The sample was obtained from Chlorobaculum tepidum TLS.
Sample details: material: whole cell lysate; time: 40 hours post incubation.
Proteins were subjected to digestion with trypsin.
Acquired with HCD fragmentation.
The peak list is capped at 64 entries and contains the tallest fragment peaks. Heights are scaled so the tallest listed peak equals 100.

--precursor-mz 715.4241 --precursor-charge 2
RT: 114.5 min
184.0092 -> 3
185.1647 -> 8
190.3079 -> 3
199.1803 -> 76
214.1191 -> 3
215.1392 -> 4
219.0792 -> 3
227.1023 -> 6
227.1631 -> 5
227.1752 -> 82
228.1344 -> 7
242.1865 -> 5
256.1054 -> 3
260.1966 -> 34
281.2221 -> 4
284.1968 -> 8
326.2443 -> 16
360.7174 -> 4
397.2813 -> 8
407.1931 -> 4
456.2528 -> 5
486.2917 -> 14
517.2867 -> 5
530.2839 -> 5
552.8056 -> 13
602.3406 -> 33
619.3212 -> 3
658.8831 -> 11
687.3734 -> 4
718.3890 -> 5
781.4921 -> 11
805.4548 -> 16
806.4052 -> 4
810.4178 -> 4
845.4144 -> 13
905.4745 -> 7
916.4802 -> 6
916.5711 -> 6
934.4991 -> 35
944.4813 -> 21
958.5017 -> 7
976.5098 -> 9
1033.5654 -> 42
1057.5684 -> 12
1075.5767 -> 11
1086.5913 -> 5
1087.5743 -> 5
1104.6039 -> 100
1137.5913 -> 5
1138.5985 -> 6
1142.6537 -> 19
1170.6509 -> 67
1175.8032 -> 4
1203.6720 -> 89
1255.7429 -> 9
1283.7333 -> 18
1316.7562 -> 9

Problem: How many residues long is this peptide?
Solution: It has 12 residues.

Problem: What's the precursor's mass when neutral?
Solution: The calculation (m/z − 1.00728) × 2 returns 1428.834 Da.

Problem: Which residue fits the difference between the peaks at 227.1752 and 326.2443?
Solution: The match is valine (V): gap 99.0691, residue mass 99.0684.

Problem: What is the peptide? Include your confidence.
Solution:
1) LLVAVERYPELK	confident, 99%

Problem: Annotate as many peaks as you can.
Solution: 199.18 [a2] | 227.10 [int. PE] | 227.18 [b2] | 242.19 [y2-H2O] | 260.20 [y2] | 284.20 [int. LVA] | 326.24 [b3] | 397.28 [b4] | 456.25 [int. AVER] | 486.29 [y4] | 517.29 [y8++] | 552.81 [y9++] | 602.34 [y10++] | 658.88 [y11++] | 781.49 [b7] | 805.45 [y6] | 916.48 [y7-H2O] | 934.50 [y7] | 1033.57 [y8] | 1086.59 [y9-H2O] | 1087.57 [y9-NH3] | 1104.60 [y9] | 1142.65 [a10] | 1170.65 [b10] | 1203.67 [y10] | 1255.74 [a11] | 1283.73 [b11] | 1316.76 [y11]

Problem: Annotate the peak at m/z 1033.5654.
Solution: The peak at m/z 1033.5654 belongs to y8, i.e. the last 8 residues (VERYPELK), charge 1+.

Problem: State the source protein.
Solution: LemA family protein (CT1790.1, Q4W537), residues 112 to 123.

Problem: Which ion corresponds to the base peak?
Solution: Identity of m/z 1104.6039: y9 - the last 9 residues (AVERYPELK), charge 1+.

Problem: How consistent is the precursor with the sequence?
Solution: Calc. m/z 715.4243, error -0.3 ppm.